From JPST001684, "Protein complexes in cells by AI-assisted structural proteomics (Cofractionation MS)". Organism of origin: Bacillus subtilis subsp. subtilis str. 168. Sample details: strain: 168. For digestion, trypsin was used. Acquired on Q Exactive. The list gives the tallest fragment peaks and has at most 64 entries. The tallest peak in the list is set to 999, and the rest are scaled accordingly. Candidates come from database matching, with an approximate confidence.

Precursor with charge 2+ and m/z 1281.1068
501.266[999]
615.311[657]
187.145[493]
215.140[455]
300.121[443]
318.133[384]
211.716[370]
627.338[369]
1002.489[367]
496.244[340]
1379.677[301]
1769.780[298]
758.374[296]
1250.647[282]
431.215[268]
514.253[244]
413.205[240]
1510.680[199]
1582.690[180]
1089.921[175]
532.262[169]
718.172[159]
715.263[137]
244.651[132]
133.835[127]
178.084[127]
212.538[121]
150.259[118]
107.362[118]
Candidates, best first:
1. TITDTLFSTAMETFMLE[+14.0157]NPDAAK	40%
Observed mass: 2560.199 Da
Ion assignments: 187.145 = a2, 215.140 = b2, 413.205 = b4-H2O, 431.215 = b4, 501.266 = y5, 514.253 = b5-H2O, 532.262 = b5, 615.311 = y6, 627.338 = b6-H2O, 758.374 = y7, 1002.489 = y9, 1379.677 = y12, 1510.680 = y13, 1769.780 = y16